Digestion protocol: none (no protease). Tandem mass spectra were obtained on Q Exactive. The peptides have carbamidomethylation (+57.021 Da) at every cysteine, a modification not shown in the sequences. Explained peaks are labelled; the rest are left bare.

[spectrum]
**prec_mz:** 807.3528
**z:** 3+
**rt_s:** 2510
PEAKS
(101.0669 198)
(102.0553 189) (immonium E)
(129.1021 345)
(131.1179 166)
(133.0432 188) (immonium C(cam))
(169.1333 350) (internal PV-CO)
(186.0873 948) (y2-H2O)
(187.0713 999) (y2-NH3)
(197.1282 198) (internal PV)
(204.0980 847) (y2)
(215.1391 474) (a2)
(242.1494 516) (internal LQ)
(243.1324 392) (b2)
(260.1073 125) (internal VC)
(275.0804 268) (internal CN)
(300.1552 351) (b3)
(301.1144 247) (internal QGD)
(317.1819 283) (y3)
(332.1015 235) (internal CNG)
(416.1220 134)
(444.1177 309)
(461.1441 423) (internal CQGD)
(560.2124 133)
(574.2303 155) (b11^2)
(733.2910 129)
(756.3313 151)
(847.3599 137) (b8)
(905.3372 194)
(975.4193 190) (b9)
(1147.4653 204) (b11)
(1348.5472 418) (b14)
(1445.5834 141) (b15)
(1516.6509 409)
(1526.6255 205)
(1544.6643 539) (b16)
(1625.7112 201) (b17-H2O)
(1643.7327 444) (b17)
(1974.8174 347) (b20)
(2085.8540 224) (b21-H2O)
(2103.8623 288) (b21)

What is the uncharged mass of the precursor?
First m/z − 1.00728, then × 3: 2419.037 Da.

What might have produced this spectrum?
1) LEGGKDSCQGDSGGPVVCNGELQG: 0.99

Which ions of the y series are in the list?
y2 and y3.